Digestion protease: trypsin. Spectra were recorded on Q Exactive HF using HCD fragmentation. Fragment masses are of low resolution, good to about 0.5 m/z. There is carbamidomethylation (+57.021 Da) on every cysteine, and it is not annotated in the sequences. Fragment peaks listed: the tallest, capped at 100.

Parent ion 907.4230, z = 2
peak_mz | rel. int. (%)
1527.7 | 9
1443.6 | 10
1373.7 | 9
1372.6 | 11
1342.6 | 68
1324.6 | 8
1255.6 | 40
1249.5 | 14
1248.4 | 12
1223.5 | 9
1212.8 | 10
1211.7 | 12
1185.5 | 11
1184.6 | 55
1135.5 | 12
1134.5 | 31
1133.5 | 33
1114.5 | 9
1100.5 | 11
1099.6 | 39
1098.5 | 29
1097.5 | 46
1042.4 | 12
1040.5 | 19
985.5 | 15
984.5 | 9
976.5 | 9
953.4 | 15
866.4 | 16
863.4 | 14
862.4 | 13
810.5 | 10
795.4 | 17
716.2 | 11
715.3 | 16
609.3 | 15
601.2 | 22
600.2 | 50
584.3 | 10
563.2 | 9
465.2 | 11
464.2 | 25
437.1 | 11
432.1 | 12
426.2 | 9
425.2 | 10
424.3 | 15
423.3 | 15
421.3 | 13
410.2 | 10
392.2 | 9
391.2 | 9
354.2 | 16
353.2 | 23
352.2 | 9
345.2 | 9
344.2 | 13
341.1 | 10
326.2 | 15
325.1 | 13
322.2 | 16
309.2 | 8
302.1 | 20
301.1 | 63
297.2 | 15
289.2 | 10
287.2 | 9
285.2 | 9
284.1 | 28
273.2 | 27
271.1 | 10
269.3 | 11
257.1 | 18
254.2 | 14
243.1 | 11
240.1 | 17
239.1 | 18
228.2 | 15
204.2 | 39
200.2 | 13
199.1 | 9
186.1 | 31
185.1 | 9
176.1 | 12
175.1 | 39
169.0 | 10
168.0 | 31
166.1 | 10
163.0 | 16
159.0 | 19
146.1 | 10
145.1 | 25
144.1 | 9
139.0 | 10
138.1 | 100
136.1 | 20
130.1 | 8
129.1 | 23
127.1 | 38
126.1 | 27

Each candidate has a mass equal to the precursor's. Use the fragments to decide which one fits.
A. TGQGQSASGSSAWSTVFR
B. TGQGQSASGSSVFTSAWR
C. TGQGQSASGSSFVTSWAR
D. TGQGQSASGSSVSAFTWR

A, i.e. TGQGQSASGSSAWSTVFR. Matched b and y ions by option: 16 for A, 13 for B, 13 for C and 14 for D.

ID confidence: 0.99
Ions assigned: 175.1 (y1), 322.2 (y2), 421.3 (y3), 609.3 (y5), 795.4 (y6), 866.4 (y7), 953.4 (y8), 1040.5 (y9), 1097.5 (y10), 1184.6 (y11), 1255.6 (y12), 1342.6 (y13), 1527.7 (y15), 287.2 (b3), 344.2 (b4), 1324.6 (y13-H2O), 326.2 (b4-H2O), 1098.5 (y10 isotope), 1185.5 (y11 isotope)